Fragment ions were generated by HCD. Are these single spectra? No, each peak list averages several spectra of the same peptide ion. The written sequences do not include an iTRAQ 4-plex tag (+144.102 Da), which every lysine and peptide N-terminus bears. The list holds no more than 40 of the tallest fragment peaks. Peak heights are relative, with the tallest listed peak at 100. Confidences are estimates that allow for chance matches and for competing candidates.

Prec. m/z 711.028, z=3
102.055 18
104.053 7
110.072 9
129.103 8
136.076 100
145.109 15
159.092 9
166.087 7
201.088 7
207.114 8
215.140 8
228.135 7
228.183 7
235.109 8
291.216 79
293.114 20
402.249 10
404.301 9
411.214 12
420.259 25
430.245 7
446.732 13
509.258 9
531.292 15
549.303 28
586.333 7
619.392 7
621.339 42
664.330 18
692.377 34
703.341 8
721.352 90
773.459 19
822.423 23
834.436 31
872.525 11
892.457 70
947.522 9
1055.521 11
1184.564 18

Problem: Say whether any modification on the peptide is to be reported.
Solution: No, there is none to report.

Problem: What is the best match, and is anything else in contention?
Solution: FSEIAEAYEILGDEEK
P(correct): 0.99

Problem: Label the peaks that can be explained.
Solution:
- imm Y, 136.076
- y5, 721.352
- y1, 291.216
- b7, 892.457
- b4, 621.339
- b5, 692.377
- y6, 834.436
- y3, 549.303
- y2, 420.259
- internal-YE, 293.114
- imm E, 102.055
- y4, 664.330
- b9, 1184.564
- cleaved tag, 145.109
- y3-18, 531.292
- b8, 1055.521
- y2-18, 402.249
- y7, 947.522
- internal-AY, 235.109
- y5-18, 703.341
- internal-AY-28, 207.114
- internal-AE, 201.088

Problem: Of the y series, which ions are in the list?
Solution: y1, y2, y3, y4, y5, y6 and y7.

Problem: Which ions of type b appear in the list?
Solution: b4, b5, b7, b8 and b9.